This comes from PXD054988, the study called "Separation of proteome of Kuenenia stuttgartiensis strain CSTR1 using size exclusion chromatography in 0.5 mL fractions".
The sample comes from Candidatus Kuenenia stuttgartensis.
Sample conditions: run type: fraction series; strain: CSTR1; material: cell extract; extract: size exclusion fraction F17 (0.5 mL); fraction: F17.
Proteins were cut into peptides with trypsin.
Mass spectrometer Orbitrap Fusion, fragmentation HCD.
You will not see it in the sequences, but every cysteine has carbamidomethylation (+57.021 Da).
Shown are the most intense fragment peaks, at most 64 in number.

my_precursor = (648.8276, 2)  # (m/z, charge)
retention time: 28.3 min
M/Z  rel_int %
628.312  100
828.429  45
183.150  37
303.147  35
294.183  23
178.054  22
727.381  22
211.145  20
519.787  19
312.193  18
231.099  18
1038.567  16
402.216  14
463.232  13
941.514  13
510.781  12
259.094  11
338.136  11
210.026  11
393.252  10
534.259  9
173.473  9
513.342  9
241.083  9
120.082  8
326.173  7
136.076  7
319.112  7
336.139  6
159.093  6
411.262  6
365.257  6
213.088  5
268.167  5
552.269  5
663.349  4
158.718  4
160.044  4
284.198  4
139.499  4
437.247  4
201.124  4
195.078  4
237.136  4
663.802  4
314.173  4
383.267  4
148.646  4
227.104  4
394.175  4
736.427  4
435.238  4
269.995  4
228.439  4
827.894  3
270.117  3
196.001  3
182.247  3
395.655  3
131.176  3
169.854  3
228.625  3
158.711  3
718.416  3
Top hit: EEPLTVPEVHF (99%)
Theoretical neutral mass: 1295.6398 Da
Explained intensity: 70%
Bond coverage: 7 of 10
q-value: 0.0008
Annotation: {"immonium F": 120.082, "int(PL-28)": 183.150, "int(TV)": 201.124, "int(PL)": 211.145, "int(EP)": 227.104, "a2": 231.099, "int(VH)": 237.136, "b2-18": 241.083, "b2": 259.094, "int(PLT-18)": 294.183, "y2": 303.147, "int(PLT)": 312.193, "int(VPE)": 326.173, "b3-18": 338.136, "y3": 402.216, "int(PLTV)": 411.262, "int(PEVH)": 463.232, "y9-18^2": 510.781, "y9^2": 519.787, "b5-18": 552.269, "y5": 628.312, "y6": 727.381, "y7": 828.429, "y8": 941.514, "y9": 1038.567}